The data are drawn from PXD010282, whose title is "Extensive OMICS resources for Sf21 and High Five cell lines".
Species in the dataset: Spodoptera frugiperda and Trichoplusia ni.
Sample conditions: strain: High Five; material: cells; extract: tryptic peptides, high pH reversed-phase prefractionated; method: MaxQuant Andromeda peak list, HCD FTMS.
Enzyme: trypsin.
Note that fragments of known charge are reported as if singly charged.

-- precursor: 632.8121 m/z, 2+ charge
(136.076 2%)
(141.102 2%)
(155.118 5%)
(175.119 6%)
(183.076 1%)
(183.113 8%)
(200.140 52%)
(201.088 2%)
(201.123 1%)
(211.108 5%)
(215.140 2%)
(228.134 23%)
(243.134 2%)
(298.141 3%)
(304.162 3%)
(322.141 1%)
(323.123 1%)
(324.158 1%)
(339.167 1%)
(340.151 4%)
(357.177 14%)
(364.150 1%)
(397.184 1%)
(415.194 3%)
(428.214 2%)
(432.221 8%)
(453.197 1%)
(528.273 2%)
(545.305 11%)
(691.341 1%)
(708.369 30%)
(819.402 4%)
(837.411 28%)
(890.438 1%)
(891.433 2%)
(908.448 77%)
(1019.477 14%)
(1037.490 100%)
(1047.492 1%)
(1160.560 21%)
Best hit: NLEAEYLQER [confident]
Mods: none
Calculated mass: 1263.6095 Da
Explained intensity: 89%
Fragment ions:
(136.076 2%) "imm Y"
(141.102 2%) "n/a"
(155.118 5%) "n/a"
(175.119 6%) "y1"
(183.076 1%) "internal-EA-H2O"
(183.113 8%) "n/a"
(200.140 52%) "a2"
(201.088 2%) "internal-EA"
(201.123 1%) "n/a"
(211.108 5%) "b2-NH3"
(215.140 2%) "internal-LE-CO"
(228.134 23%) "b2"
(243.134 2%) "internal-LE"
(298.141 3%) "n/a"
(304.162 3%) "y2"
(322.141 1%) "n/a"
(323.123 1%) "n/a"
(324.158 1%) "n/a"
(339.167 1%) "b3-H2O"
(340.151 4%) "b3-NH3"
(357.177 14%) "b3"
(364.150 1%) "internal-AEY"
(397.184 1%) "n/a"
(415.194 3%) "y3-NH3"
(428.214 2%) "b4"
(432.221 8%) "y3"
(453.197 1%) "n/a"
(528.273 2%) "y4-NH3"
(545.305 11%) "y4"
(691.341 1%) "y5-NH3"
(708.369 30%) "y5"
(819.402 4%) "y6-H2O"
(837.411 28%) "y6"
(890.438 1%) "y7-H2O"
(891.433 2%) "n/a"
(908.448 77%) "y7"
(1019.477 14%) "y8-H2O"
(1037.490 100%) "y8"
(1047.492 1%) "n/a"
(1160.560 21%) "n/a"